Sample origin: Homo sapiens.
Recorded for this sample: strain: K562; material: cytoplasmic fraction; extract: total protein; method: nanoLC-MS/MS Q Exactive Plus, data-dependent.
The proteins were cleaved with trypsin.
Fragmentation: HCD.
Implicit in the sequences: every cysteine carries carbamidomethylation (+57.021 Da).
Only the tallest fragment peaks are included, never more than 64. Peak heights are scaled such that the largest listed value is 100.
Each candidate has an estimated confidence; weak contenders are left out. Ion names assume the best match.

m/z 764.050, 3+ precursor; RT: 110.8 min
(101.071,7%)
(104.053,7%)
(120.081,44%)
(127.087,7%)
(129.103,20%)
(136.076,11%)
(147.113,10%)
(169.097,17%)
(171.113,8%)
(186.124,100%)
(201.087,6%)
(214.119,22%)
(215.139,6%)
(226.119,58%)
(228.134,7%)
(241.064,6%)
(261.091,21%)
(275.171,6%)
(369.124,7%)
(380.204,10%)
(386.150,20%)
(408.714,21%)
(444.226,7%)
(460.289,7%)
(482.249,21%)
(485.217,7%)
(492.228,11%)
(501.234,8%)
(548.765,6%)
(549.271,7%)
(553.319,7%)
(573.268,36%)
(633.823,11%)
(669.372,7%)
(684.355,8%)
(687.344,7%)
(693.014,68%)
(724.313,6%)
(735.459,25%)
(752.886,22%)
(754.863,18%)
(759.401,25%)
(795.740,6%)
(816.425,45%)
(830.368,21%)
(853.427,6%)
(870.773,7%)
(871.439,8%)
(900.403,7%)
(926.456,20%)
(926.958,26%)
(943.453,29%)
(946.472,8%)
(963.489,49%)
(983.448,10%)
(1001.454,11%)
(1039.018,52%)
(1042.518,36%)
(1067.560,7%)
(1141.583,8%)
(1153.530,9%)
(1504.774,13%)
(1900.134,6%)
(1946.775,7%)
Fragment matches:
m/z 147.113: y1 +K
m/z 275.171: y3 +GA
m/z 460.289: y5 +GK
m/z 759.401: y8 +PDS
m/z 380.204: y8++
m/z 816.425: y9 +G
m/z 408.714: y9++
m/z 963.489: y10 +F
m/z 482.249: y10++
m/z 1504.774: y15
m/z 752.886: y15++
m/z 926.456: y18++ +FAE
m/z 1039.018: y20++ +PQ
m/z 693.014: y20+++
m/z 214.119: b2 +NV
m/z 129.103: y1-H2O
m/z 946.472: y10-NH3
m/z 186.124: a2
m/z 201.087: internal AE
m/z 215.139: internal TL
m/z 226.119: internal PQ
m/z 444.226: internal PQFA
m/z 573.268: internal PQFAE
m/z 101.071: imm Q
m/z 120.081: imm F
m/z 926.958: y18++ 13C
Plausible peptides:
1) NVPQFAEPTETLFGPDSGKGAK [90%]
Modified residues: none
Formula: C102H156N26O34
Monoisotopic mass: 2289.1277 Da
Intensity explained: 63%
Cleavages seen: 9 of 21
From protein: Gametogenetin-binding protein 2 (GGNBP2, Q9H3C7)
Position in protein: 603-624
Measured neutral mass: 2289.128 Da
Order taken from the database: N1-V2, P3-Q4, F5-E7, P8-L12, P15-S17, G18-K19, G20-A21